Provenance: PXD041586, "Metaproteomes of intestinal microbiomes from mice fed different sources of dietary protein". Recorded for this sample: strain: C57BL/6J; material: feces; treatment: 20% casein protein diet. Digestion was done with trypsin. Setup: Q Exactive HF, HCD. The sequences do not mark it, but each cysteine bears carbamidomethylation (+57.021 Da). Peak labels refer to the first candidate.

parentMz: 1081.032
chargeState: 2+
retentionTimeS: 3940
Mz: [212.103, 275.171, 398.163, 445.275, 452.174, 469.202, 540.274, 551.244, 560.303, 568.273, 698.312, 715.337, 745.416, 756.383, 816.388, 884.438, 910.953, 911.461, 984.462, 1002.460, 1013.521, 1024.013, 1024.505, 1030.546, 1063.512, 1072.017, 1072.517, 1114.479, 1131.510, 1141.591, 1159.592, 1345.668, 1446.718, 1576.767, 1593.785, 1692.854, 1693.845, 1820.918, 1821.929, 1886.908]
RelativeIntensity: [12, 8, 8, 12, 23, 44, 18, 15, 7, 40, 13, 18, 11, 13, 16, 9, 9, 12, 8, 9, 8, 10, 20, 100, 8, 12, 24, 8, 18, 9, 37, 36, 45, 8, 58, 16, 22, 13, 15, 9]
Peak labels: b2 (212.103); y2 (275.171); b4 (398.163); y4 (445.275); b5-NH3 (452.174); b5 (469.202); a6 (540.274); b6-NH3 (551.244); y5 (560.303); b6 (568.273); b7-NH3 (698.312); b7 (715.337); y7 (745.416); b8 (816.388); y17^2+ (910.953); y17^2+ isotope (911.461); b9-H2O (984.462); b9 (1002.460); y10-NH3 (1013.521); y19^2+ (1024.013); y10 (1030.546); parent-H2O^2+ (1072.017); parent-NH3^2+ (1072.517); b10-NH3 (1114.479); b10 (1131.510); y11-H2O (1141.591); y11 (1159.592); y12 (1345.668); y13 (1446.718); y14-NH3 (1576.767); y14 (1593.785); y15 (1692.854); y15 isotope (1693.845); y17 (1820.918); y17 isotope (1821.929); b18 (1886.908)
Peptide call: NPEGAVFTWEPSTGKDAVQK [99%]
Modifications: none; Molecular formula: C96H145N25O32; Calculated monoisotopic mass: 2160.0487 Da; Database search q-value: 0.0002; Measured neutral mass: 2160.049 Da